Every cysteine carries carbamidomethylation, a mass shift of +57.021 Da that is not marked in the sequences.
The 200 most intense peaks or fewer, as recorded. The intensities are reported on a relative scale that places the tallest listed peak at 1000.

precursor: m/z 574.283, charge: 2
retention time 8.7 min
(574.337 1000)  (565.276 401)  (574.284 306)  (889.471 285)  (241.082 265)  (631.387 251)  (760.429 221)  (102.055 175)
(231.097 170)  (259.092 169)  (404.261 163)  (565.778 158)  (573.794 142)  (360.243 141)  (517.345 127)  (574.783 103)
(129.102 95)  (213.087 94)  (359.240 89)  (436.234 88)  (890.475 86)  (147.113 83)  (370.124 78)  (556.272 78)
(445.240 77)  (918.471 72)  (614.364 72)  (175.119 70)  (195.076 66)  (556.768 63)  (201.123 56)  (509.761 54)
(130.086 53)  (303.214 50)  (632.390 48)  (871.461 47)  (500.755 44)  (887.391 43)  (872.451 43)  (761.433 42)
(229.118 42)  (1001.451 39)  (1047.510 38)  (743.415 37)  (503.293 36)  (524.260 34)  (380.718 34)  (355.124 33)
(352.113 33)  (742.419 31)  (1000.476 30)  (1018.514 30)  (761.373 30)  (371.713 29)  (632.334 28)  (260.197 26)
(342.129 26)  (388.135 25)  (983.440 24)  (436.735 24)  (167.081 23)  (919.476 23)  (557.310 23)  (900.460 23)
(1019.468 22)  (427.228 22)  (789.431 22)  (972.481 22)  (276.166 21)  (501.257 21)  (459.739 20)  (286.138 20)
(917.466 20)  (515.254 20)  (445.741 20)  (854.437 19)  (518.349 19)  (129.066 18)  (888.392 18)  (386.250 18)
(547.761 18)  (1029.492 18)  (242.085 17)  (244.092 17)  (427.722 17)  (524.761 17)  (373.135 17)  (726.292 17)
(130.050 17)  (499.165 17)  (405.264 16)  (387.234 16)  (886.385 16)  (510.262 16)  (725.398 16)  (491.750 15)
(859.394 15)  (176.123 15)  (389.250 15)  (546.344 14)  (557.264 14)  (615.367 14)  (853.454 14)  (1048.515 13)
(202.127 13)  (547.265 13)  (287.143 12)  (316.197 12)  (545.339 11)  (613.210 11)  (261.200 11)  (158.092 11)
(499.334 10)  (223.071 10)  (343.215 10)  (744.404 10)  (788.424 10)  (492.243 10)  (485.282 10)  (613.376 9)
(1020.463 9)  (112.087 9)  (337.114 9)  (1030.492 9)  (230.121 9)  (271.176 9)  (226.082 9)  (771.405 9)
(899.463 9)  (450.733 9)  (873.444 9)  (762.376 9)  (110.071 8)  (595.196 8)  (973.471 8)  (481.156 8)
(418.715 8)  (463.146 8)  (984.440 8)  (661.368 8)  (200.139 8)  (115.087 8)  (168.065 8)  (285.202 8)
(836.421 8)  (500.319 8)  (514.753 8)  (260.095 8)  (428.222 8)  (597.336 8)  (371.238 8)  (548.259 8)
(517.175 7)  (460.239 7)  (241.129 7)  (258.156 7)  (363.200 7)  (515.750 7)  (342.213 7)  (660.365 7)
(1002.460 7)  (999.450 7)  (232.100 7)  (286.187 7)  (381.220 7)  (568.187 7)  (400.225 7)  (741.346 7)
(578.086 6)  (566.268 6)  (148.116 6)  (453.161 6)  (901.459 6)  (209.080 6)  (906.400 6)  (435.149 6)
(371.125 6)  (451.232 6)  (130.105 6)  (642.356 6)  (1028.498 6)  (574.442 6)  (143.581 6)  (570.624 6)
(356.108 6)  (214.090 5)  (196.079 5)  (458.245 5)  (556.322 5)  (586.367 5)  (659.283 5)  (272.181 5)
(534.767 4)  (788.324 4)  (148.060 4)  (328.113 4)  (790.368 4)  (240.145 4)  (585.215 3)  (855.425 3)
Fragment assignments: y1 147.11; y2 303.21; y3 404.26; y4 517.35; y5 631.39; y5^2 316.20; y6 760.43; y6^2 380.72; y7 889.47; y7^2 445.24; y8 1018.51; y8^2 509.76; b2 259.09; b3 388.14; b4 517.18; b8 1001.45; y1-H2O 129.10; y1-NH3 130.09; y2-H2O 285.20; y2-NH3 286.19; y3-H2O 386.25; y3-NH3 387.23; y4-H2O 499.33; y4-NH3 500.32; y5-H2O 613.38; y5-NH3 614.36; y6-H2O 742.42; y6-H2O^2 371.71; y7-H2O 871.46; y7-NH3 872.45; y7-H2O^2 436.23; y8-H2O^2 500.76; b2-H2O 241.08; b3-H2O 370.12; b4-H2O 499.17; b5-H2O 613.21; b6-H2O 726.29; b8-H2O 983.44; a1 102.06; a2 231.10; p-H2O^2 565.28; p^2 574.28; int(EN-H2O) 226.08; int(TR-H2O) 240.15; int(EN) 244.09; int(TR) 258.16; int(EEN-H2O) 355.12; int(LTR) 371.24; int(EEN) 373.14; int(NLTR) 485.28; immonium R-NH3 112.09; y1-H2O 13C 130.11; y1 13C 148.12; a2 13C 232.10; b2-H2O 13C 242.09; b2 13C 260.10; b3-H2O 13C 371.13; y6^2 13C 381.22; y3 13C 405.26; y7-H2O^2 13C 436.74; y7^2 13C 445.74; y8-H2O^2 13C 501.26; y8^2 13C 510.26; y4 13C 518.35; p-H2O^2 13C 565.78; p^2 13C 574.78; y5-NH3 13C 615.37; y5 13C 632.39; y6 13C 761.43; y7 13C 890.48; b8-H2O 13C 984.44; b8 13C 1002.46
Rank 1: EEEENLTRK (prob. 99%)
Elemental formula: C46H78N14O20
Theoretical neutral mass: 1146.5517 Da
Matched intensity: 57%
Protein match: Cx9C motif-containing protein 4 (CMC4, P56277)
Protein positions: 56-64
Organism: Homo sapiens
Probably co-isolated: VEEQDREIK (2+, m/z 573.29): b2 229.12; y2 260.20; y4 545.34; y5 660.37; y6 788.42; b7 886.39; y7 917.47

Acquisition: Sample: Homo sapiens. The enzyme used for digestion was trypsin. The measurements used Q Exactive as the mass spectrometer and HCD for fragmentation.